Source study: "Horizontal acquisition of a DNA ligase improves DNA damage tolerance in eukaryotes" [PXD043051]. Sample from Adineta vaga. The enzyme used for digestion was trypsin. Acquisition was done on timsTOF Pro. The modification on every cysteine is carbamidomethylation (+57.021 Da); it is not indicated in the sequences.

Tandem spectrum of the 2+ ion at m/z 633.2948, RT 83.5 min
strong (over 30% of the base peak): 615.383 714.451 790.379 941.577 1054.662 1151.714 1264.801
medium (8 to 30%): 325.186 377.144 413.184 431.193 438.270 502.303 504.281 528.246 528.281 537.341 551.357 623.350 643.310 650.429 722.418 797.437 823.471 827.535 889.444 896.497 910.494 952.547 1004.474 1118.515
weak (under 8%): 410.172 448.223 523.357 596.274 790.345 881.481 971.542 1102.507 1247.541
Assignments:
ion	m/z
y4	528.281
y5	643.310
y6	790.379
y7	889.444
y8	1004.474
y9	1118.515
b3	377.144
int(FDF)	410.172
Best hit: FNDVFDFFSK
P(correct): 99%
Next best: nothing close
Calculated monoisotopic mass: 1264.5764 Da | Precursor error: -1.1 ppm | Share of listed intensity explained: 27% | Backbone bonds with an ion: 6 of 9 | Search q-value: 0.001 | Order not shown by the fragments: F7-K10